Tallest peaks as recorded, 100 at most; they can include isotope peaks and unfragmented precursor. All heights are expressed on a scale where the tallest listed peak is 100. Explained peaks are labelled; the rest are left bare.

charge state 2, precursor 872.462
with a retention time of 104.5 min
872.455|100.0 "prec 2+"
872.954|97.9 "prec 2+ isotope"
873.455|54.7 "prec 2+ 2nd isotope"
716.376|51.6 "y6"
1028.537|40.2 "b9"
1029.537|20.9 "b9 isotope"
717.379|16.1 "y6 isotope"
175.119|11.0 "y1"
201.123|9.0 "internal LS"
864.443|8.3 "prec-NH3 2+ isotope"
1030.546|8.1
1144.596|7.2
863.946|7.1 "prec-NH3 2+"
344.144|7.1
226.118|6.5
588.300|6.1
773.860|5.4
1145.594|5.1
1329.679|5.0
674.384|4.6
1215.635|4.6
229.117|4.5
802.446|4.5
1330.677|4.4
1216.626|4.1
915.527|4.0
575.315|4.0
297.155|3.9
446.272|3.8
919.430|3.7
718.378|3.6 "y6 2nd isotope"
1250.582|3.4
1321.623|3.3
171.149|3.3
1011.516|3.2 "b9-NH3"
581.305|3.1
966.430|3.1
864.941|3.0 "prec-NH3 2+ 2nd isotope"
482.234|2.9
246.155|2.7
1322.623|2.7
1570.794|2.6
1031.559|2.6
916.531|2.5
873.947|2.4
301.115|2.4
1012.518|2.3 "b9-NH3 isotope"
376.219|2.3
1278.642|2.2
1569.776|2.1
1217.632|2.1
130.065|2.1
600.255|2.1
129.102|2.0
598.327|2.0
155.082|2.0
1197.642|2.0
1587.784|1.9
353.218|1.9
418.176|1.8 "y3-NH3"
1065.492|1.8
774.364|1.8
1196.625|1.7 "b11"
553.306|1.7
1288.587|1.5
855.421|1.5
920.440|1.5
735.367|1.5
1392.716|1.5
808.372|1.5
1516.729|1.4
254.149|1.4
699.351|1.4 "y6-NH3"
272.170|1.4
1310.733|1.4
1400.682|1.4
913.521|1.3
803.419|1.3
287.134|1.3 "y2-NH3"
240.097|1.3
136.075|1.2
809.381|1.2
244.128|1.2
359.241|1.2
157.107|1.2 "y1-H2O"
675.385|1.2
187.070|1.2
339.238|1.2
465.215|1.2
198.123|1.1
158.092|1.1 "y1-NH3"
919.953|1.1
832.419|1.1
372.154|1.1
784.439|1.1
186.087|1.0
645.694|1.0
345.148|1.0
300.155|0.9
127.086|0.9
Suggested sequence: RLSSLLNEDPAIMER (prob. 90%)
Monoisotopic mass: 1742.8985 Da
Share of listed intensity explained: 68%
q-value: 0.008
Order not fixed by the main ion series: R1-D9, P10-A11, I12-E14
Probable co-eluting peptide: DIDANANDLQVESLAR/2 at m/z 872.43, with b2 229.117, y2 246.155, b3 344.144, y3 359.241, y4 446.272, y5 575.315, y6 674.384, y7 802.446, y8 915.527, y9 1030.546, y10 1144.596, y11 1215.635, y12 1329.679

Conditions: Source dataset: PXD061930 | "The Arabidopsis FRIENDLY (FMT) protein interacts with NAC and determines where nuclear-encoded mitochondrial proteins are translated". The sample under study is from Arabidopsis thaliana. Conditions of this sample: material: seedlings; time: 8 days growth, 6 h biotin labelling; medium: liquid medium; extract: streptavidin-purified biotinylated proteins, on-bead trypsin digest. Digest: trypsin. The mass spectrometer used for acquisition was Q Exactive Plus.